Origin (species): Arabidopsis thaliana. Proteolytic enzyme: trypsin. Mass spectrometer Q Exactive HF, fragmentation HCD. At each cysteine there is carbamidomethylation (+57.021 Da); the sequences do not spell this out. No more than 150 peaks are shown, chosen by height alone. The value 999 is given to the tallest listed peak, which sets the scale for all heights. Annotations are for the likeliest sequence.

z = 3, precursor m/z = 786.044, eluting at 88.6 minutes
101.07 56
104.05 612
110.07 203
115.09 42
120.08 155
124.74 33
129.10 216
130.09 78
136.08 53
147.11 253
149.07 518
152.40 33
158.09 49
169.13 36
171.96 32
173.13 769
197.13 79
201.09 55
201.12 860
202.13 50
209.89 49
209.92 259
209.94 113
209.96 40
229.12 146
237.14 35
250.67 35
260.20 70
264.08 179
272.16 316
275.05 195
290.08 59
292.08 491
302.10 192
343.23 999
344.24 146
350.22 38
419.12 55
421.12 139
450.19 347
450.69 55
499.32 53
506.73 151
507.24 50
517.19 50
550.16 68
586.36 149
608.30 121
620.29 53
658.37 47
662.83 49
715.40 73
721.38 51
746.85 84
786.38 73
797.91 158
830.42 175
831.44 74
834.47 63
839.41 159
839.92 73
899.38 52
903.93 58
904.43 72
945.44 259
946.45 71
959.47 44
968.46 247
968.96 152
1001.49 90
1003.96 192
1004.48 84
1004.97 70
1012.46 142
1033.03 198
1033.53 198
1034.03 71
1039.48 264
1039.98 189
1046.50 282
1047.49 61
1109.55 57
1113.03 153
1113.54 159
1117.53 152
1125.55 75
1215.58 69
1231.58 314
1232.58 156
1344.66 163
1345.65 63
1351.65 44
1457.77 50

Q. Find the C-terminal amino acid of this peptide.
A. K, lysine.

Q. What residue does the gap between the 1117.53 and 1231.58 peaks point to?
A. gap=114.05; residue=asparagine (N); residue mass=114.04

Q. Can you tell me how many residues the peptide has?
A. The peptide is 21 residues long.

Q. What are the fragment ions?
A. 147.11 = y1; 343.23 = y3; 499.32 = y5; 586.36 = y6; 715.40 = y7; 830.42 = y8; 945.44 = y9; 1046.50 = y10; 1117.53 = y11; 1231.58 = y12; 1344.66 = y13; 1457.77 = y14; 797.91 = y15^2; 1033.03 = y19^2; 1113.03 = y20^2; 292.08 = b2; 421.12 = b3; 550.16 = b4; 899.38 = b7; 450.19 = b7^2; 1012.46 = b8; 506.73 = b8^2; 1125.55 = b9; 620.29 = b10^2; 129.10 = y1-H2O; 130.09 = y1-NH3; 264.08 = a2; 169.13 = int. VP-CO; 197.13 = int. VP; 237.14 = int. VH; 290.08 = int. CE; 350.22 = int. IVH; 419.12 = int. CEE; 104.05 = immonium M; 110.07 = immonium H; 344.24 = y3 isotope; 450.69 = b7^2 isotope; 946.45 = y9 isotope; 1033.53 = y19^2 isotope; 1047.49 = y10 isotope; 1113.54 = y20^2 isotope; 1232.58 = y12 isotope; 1345.65 = y13 isotope

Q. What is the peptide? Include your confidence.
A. MCEEIVHLINATDDESGVPVK, 0.99